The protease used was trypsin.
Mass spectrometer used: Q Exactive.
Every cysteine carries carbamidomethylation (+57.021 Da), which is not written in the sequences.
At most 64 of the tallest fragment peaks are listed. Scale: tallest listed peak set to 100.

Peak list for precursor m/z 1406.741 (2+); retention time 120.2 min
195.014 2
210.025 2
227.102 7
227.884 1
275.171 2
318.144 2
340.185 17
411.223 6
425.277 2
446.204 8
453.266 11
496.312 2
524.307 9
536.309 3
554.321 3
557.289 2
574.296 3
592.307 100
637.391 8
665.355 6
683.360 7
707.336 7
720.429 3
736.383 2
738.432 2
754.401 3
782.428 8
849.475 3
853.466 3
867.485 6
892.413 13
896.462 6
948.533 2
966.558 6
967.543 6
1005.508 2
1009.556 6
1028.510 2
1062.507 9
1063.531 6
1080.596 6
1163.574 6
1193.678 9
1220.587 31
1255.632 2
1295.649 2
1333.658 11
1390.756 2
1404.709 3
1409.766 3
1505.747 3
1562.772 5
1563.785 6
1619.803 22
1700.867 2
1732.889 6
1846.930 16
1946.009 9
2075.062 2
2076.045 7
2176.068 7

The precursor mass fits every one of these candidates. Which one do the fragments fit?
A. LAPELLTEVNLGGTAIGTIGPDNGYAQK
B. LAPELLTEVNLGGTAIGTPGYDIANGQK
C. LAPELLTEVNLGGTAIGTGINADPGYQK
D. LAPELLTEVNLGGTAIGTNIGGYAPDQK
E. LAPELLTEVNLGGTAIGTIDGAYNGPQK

C, i.e. LAPELLTEVNLGGTAIGTGINADPGYQK.

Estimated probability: 0.99
Fragment assignments: internal-PE 227.10 | y2 275.17 | internal-PGY 318.14 | internal-PEL 340.19 | b4 411.22 | internal-PGYQ 446.20 | a5 496.31 | b5 524.31 | internal-PELLT 554.32 | y5 592.31 | b6 637.39 | internal-PELLTE 683.36 | y6 707.34 | b7-H2O 720.43 | b7 738.43 | b8-H2O 849.48 | b8 867.49 | y8 892.41 | b9-H2O 948.53 | b9 966.56 | y9 1005.51 | y10 1062.51 | b10 1080.60 | y11 1163.57 | b11 1193.68 | y12 1220.59 | y13 1333.66 | b14-H2O 1390.76 | y14 1404.71 | y15 1505.75 | y16 1562.77 | y16 13C 1563.79 | y17 1619.80 | y18 1732.89 | y19 1846.93 | y20 1946.01 | y21 2075.06 | y22 2176.07